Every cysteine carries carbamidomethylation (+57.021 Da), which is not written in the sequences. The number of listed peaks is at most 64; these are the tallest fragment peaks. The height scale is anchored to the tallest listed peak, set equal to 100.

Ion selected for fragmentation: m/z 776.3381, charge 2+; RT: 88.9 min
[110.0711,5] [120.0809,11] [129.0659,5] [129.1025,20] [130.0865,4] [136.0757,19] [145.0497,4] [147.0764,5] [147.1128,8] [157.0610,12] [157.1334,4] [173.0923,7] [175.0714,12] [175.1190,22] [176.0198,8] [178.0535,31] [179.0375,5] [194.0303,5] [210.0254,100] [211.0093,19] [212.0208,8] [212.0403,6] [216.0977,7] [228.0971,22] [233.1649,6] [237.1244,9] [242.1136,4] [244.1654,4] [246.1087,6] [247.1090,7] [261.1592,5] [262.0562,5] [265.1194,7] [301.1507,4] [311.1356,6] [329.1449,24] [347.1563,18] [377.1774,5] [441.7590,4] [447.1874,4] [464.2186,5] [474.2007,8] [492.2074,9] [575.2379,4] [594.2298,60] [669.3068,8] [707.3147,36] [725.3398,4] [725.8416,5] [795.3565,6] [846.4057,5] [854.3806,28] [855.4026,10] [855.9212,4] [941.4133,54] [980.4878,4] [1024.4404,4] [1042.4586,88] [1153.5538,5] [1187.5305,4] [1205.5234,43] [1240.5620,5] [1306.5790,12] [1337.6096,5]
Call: SSATYTSFIGCSDR
Probability: 0.99
Other contenders: none found
Mods: only the fixed ones
Elemental formula: C64H98N18O25S
Calculated monoisotopic mass: 1550.6671 Da
Precursor mass error: -3.5 ppm
Annotation: 120.0809 [F immonium], 136.0757 [Y immonium], 147.0764 [a2], 157.0610 [b2-H2O], 173.0923 [AT internal], 175.0714 [b2], 175.1190 [y1], 228.0971 [b3-H2O], 233.1649 [FI-CO internal], 237.1244 [TY-CO internal], 246.1087 [b3], 247.1090 [TY-H2O internal], 261.1592 [FI internal], 265.1194 [TY internal], 329.1449 [b4-H2O], 347.1563 [b4], 377.1774 [y3], 492.2074 [b5-H2O], 594.2298 [y5], 707.3147 [y6], 854.3806 [y7], 941.4133 [y8], 1042.4586 [y9], 1205.5234 [y10], 1306.5790 [y11]

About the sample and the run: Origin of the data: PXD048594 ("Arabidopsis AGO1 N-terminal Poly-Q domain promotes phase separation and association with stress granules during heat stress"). The sample is from Arabidopsis thaliana. The sample: material: seedlings, GFP immunoprecipitate. Enzymatic digestion was performed using trypsin. These spectra were measured on Q Exactive Plus.